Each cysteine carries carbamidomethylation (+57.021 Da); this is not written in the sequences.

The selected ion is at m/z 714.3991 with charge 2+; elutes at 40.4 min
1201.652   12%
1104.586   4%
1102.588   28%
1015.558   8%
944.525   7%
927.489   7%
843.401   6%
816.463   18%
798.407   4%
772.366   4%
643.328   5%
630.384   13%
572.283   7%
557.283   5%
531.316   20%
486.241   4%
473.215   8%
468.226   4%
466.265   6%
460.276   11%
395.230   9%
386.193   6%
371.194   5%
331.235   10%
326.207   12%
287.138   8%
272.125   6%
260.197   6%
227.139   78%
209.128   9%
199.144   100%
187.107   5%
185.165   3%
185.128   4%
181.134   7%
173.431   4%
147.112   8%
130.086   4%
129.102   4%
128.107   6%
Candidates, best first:
#1 [Acetyl]-ALVSAQWVAEALK, 85%
Elemental formula: C66H106N16O19
Theoretical neutral mass: 1426.7820 Da
Cleavages seen: 11 of 12
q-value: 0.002
Protein match: 3-mercaptopyruvate sulfurtransferase (Mpst, Q99J99)
Residues: 9-21
Organism: Mus musculus
Ion assignments: {"y1-H2O": 129.102, "y1-NH3": 130.086, "y1": 147.112, "internal AL": 185.128, "internal VS": 187.107, "a2": 199.144, "b2-H2O": 209.128, "b2": 227.139, "y2": 260.197, "internal AEA": 272.125, "internal SAQ": 287.138, "b3": 326.207, "y3": 331.235, "internal VAEA": 371.194, "b4-H2O": 395.230, "y4": 460.276, "b5-H2O": 466.265, "internal SAQW": 473.215, "y5": 531.316, "y6": 630.384, "b7": 798.407, "y7": 816.463, "y8-NH3": 927.489, "y8": 944.525, "y9": 1015.558, "y10": 1102.588, "y11": 1201.652}

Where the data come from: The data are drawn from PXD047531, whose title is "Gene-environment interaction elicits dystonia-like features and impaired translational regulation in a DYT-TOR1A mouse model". The sample material stems from Mus musculus. Tissue lysed in RIPA buffer, acetone precipitated, reduced and alkylated, separated by SDS-PAGE, each lane cut into 15 slices and digested in-gel with trypsin; nanoLC-MS/MS on Orbitrap Fusion, 30 min C18 gradient, HCD, data-dependent label-free acquisition. Conditions of this sample: material: cerebral cortex; treatment: naive (no nerve injury); fraction: 5. The protease used was trypsin. Precursors were fragmented using HCD; instrument: Orbitrap Fusion.